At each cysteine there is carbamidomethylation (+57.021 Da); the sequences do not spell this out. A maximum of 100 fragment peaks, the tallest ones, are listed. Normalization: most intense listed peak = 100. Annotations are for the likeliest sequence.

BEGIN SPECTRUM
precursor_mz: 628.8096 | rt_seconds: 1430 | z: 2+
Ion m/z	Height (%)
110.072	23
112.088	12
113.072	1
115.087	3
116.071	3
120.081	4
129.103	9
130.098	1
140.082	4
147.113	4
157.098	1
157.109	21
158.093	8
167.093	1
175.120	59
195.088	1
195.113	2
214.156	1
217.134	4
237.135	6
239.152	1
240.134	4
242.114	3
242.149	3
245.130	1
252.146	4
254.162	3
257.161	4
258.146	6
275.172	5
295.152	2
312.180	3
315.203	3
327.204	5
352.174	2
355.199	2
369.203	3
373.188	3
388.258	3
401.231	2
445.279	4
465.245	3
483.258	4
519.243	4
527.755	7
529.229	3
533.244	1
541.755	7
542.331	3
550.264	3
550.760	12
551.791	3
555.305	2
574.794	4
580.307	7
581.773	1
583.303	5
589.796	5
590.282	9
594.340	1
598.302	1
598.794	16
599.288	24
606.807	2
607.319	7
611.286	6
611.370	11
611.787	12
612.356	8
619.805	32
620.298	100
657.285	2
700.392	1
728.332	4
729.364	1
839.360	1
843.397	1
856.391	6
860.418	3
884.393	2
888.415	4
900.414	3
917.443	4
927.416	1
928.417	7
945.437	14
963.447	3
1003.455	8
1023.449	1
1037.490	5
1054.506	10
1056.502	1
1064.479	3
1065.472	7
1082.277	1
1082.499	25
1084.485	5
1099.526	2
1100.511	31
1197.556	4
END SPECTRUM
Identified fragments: y1 +R = 175.120, y2 +H = 312.180, y3 +G = 369.203, y4 +C = 529.229, y5 +Q = 657.285, y6 +A = 728.332, y7 +Q = 856.391, y8 +F = 1003.455, y9 +P = 1100.511, y9(2+) = 550.760, b2 +RP = 254.162, b3 +F = 401.231, b7 = 888.415, b8 +G = 945.437, b9 +H = 1082.499, b9(2+) = 541.755, y1-H2O = 157.109, y1-NH3 = 158.093, y2-NH3 = 295.152, y3-NH3 = 352.174, y7-NH3 = 839.360, b2-NH3 = 237.135, b5-NH3 = 583.303, b8-H2O = 927.416, b8-NH3 = 928.417, b9-H2O = 1064.479, b9-NH3 = 1065.472, b9-NH3(2+) = 533.244, a7 = 860.418, a8 = 917.443, a9 = 1054.506, parent-H2O(2+) = 619.805, parent-NH3(2+) = 620.298, int GH-CO = 167.093, int GH = 195.088, int PF-CO = 217.134, int PF = 245.130, int PFQ = 373.188, H immonium = 110.072, R-NH3 immonium = 112.088, F immonium = 120.081
Top candidate: RPFQAQCGHR
Assignment confidence: 0.99
Monoisotopic mass: 1255.5993 Da; Mass error: +4.3 ppm; Share of listed intensity explained: 64%; Cleavages seen: 9 of 9; Protein: TNF receptor-associated factor 2 (TRAF2, Q12933); Protein positions: 43-52; Residues the ladder does not order: none

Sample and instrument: organism=Homo sapiens. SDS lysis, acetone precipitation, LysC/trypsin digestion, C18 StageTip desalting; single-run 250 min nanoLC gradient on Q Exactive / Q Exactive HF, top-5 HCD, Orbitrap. Enzymatic digestion was performed using trypsin. The experiment used HCD for fragmentation.